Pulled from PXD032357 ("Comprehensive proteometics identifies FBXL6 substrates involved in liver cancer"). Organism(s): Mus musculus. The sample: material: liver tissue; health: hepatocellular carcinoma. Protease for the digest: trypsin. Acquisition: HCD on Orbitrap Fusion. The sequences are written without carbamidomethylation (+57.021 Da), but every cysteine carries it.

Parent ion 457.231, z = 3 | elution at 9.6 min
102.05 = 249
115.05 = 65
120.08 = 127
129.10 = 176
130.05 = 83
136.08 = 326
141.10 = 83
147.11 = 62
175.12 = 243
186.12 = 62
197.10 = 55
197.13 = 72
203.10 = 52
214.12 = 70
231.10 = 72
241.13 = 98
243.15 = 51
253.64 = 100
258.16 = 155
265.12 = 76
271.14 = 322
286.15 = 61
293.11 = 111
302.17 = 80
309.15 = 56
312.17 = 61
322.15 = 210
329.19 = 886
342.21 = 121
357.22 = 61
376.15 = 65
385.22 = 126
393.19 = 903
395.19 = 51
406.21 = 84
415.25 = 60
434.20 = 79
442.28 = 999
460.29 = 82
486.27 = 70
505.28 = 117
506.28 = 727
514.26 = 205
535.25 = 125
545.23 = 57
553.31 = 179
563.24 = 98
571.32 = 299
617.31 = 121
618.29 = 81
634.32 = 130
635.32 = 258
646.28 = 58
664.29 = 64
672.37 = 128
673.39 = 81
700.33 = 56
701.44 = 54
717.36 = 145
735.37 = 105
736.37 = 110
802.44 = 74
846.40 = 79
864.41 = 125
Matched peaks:
175.12: y1 +R
322.15: y2 +M[+15.9949]
393.19: y3 +A
197.10: y3^2
506.28: y4 +L
253.64: y4^2
635.32: y5 +E
736.37: y6 +T
342.21: b2 +VK[+114.0429]
505.28: b3 +Y
634.32: b4 +E
735.37: b5 +T
864.41: b6 +E
258.16: y2-CH4SO
329.19: y3-CH4SO
442.28: y4-CH4SO
571.32: y5-CH4SO
617.31: y5-H2O
618.29: y5-NH3
672.37: y6-CH4SO
717.36: b5-H2O
846.40: b6-H2O
535.25: internal K[+114.0429]YE
102.05: E immonium
136.08: Y immonium
Likeliest peptide: VK[+114.0429]YETELAM[+15.9949]R
Match confidence: 0.98
Molecular formula: C58H96N16O20S
Theoretical neutral mass: 1368.6708 Da
Backbone bonds with an ion: 8 of 9
Taxon: Mus musculus
Precursor neutral mass: 1368.671 Da
Residues whose order the peaks leave open: V1-K2